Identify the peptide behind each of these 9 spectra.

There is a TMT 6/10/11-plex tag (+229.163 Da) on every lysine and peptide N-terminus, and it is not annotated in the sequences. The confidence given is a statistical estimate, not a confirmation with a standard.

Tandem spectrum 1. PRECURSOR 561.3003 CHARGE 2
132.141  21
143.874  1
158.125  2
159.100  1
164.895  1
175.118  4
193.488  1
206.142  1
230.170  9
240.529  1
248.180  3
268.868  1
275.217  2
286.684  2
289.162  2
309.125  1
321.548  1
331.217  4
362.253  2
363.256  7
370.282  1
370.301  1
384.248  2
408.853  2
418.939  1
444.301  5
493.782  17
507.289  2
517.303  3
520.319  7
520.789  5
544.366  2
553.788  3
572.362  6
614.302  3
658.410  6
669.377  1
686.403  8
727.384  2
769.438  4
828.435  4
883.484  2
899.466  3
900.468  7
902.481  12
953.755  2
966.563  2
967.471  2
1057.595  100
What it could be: {"TLQNM[+15.9949]NR": "90%"}
Assigned peaks:
y1	175.12
tag ion	230.17
y2	289.16
b1	331.22
b2	444.30
a3	544.37
b3	572.36
y5-CH4SO	614.30
a4	658.41
b4-NH3	669.38
b4	686.40
y6-CH4SO	727.38
b5-CH4SO	769.44
b6-CH4SO	883.48

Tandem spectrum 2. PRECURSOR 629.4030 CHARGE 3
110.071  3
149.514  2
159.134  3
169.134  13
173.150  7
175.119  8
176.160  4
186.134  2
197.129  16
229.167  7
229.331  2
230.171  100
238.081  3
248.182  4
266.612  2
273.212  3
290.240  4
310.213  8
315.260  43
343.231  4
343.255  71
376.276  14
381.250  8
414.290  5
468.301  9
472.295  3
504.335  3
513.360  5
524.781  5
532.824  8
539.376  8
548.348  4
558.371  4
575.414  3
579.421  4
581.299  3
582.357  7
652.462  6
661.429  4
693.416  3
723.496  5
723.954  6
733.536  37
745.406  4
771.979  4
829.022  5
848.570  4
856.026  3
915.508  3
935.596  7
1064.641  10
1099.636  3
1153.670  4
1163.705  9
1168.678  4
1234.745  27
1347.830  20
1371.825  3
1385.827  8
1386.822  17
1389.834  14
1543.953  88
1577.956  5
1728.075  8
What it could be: {"IPVIAVESDKK": "99%"}
Assigned peaks:
int PV-CO	169.13
int PV	197.13
tag ion	230.17
int PVI	310.21
a1	315.26
b1	343.26
y1	376.28
int PVIA	381.25
y4²⁺	468.30
y5²⁺	532.82
b3	539.38
y6²⁺	582.36
b4	652.46
b5	723.50
y9²⁺	723.95
y2	733.54
y3	848.57
y4	935.60
y5	1064.64
b9	1153.67
y6	1163.71
y7	1234.75
y8	1347.83
y10	1543.95

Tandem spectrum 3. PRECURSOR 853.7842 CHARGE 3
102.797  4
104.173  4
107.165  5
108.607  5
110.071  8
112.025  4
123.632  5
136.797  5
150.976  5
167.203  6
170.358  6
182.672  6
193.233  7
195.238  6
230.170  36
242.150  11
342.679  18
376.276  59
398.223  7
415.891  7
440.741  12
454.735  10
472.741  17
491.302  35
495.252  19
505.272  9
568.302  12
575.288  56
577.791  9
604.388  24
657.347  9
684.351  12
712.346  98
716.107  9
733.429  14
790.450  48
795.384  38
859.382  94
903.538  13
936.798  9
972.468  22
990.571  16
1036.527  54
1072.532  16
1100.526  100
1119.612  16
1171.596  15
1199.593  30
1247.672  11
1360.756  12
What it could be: {"ETDHM[+15.9949]LQVLQESLGELDK": "99%"}
Assigned peaks:
imm(H)	110.07
tag ion	230.17
int LQ	242.15
y1	376.28
y2	491.30
b3	575.29
y3	604.39
a4	684.35
b4	712.35
y4	733.43
y5	790.45
b5-CH4SO	795.38
b5	859.38
y6	903.54
b6	972.47
y7	990.57
b7-CH4SO	1036.53
a7	1072.53
b7	1100.53
y8	1119.61
a8	1171.60
b8	1199.59
y9	1247.67
y10	1360.76

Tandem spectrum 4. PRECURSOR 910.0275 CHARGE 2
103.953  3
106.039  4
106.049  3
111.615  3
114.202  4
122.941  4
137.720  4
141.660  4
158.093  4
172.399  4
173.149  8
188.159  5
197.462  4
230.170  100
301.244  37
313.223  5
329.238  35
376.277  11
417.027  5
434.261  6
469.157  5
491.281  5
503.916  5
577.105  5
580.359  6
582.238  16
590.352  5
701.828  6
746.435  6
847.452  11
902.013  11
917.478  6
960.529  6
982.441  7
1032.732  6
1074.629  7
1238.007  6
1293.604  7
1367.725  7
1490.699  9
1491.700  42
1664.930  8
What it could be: {"FGGVQELLNQQK": "90%"}
Assigned peaks:
tag ion	230.17
y1	376.28
b2	434.26
b3	491.28
b4	590.35
y4	746.44
b6	847.45
b7	960.53

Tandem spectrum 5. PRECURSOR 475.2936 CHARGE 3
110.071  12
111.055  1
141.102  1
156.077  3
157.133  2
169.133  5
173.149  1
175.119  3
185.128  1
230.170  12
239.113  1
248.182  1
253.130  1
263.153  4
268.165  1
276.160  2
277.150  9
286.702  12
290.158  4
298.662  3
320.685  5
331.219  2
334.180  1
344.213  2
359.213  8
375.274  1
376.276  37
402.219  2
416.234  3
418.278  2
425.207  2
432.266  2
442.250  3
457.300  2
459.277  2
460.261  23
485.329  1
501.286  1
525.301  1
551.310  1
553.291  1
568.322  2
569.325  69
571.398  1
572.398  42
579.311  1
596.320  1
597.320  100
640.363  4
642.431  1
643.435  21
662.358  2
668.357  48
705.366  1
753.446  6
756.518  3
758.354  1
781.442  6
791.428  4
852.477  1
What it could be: {"ETHAIAPVK": "99%"}
Assigned peaks:
imm(H)	110.07
int AI-CO	157.13
int AI	185.13
tag ion	230.17
int TH	239.11
int APV	268.17
y3²⁺	286.70
b3-H2O²⁺	290.16
a1	331.22
b1	359.21
y1	376.28
a2	432.27
b2-H2O	442.25
b2	460.26
a3	569.33
y3	572.40
b3-H2O	579.31
b3	597.32
a4	640.36
y4	643.44
b4	668.36
a5	753.45
y5	756.52
b5	781.44
b6	852.48

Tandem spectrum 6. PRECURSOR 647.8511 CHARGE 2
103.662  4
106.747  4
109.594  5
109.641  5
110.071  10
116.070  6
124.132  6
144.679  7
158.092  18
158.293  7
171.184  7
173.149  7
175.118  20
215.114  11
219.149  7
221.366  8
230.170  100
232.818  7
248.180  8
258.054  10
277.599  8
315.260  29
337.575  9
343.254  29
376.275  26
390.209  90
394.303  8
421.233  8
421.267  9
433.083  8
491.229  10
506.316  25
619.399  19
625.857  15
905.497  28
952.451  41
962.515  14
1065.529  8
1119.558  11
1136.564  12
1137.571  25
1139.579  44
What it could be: {"IYLNGDGTGR": "99%"}
Assigned peaks:
y1-NH3	158.09
y1	175.12
y2-NH3	215.11
tag ion	230.17
a1	315.26
b1	343.25
y4	390.21
b2	506.32
b3	619.40
b6	905.50
y9	952.45
b7	962.52

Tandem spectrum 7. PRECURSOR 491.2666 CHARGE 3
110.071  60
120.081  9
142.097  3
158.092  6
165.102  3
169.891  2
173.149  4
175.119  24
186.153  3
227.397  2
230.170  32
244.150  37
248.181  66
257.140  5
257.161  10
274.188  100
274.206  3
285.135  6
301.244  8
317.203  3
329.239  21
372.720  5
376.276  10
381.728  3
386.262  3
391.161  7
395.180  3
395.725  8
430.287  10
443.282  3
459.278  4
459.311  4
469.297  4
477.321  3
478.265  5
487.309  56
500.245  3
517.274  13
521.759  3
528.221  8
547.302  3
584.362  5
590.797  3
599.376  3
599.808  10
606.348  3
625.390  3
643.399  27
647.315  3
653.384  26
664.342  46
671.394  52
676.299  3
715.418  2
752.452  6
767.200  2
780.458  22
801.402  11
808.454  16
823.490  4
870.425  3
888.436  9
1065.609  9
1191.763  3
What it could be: {"VTGPSHFQDVR": "99%"}
Assigned peaks:
imm(H)	110.07
imm(F)	120.08
y1-NH3	158.09
y1	175.12
tag ion	230.17
int HF-CO	257.14
y2-NH3	257.16
y2	274.19
int HF	285.14
a1	301.24
b1	329.24
int FQD	391.16
b6-H2O²⁺	395.73
b2	430.29
a3	459.31
b3-H2O	469.30
b7²⁺	478.27
b3	487.31
y4-NH3	500.25
y4	517.27
y9²⁺	521.76
int HFQD	528.22
b4	584.36
b9-H2O²⁺	590.80
b9²⁺	599.81
a5	643.40
y5-NH3	647.32
b5-H2O	653.38
y5	664.34
b5	671.39
a6	780.46
y6	801.40
b6	808.45
y7-H2O	870.43
y7	888.44

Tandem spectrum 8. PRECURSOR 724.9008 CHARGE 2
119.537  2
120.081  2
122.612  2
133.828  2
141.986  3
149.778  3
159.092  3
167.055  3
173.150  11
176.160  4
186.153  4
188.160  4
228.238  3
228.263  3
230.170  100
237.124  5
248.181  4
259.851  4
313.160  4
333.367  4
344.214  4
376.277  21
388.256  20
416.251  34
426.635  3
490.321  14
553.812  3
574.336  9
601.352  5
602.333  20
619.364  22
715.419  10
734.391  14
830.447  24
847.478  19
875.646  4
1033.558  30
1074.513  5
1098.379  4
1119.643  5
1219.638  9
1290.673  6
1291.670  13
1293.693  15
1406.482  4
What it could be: {"WWLDENK": "99%"}
Assigned peaks:
imm(W)	159.09
tag ion	230.17
y1	376.28
a1	388.26
b1	416.25
y2	490.32
a2	574.34
y3-H2O	601.35
b2	602.33
y3	619.36
b3	715.42
y4	734.39
b4	830.45
y5	847.48
y6	1033.56

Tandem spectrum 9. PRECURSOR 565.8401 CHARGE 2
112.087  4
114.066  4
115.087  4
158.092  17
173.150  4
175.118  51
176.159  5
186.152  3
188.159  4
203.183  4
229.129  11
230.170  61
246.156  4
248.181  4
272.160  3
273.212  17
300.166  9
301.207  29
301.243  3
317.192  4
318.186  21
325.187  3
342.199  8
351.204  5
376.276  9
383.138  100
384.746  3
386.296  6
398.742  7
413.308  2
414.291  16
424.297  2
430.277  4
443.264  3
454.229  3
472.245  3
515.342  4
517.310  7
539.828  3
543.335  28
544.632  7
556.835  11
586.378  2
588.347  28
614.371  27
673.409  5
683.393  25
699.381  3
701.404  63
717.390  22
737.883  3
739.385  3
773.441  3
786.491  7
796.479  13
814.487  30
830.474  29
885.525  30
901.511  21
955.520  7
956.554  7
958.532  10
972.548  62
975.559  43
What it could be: {"AIEASLAAR": "99%"}
Assigned peaks:
imm(R-NH3)	112.09
y1-NH3	158.09
y1	175.12
y2-NH3	229.13
tag ion	230.17
y2	246.16
int ASL	272.16
a1	273.21
y3-NH3	300.17
b1	301.21
y3	317.19
a2	386.30
b2	414.29
y4	430.28
a3	515.34
y5	517.31
b3	543.34
precursor-H2O²⁺	556.84
a4	586.38
y6	588.35
b4	614.37
a5	673.41
b5-H2O	683.39
y7-H2O	699.38
b5	701.40
y7	717.39
a6	786.49
b6-H2O	796.48
b6	814.49
y8	830.47
b7	885.53
b8	956.55

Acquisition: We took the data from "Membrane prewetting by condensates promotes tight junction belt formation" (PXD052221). This one is from Canis lupus familiaris. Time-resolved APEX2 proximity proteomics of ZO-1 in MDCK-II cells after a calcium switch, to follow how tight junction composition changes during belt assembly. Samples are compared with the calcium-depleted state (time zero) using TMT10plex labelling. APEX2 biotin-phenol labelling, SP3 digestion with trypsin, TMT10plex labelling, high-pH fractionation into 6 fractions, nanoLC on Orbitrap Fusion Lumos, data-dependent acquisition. Proteins were proteolysed with trypsin. The spectra were recorded on Orbitrap Fusion Lumos.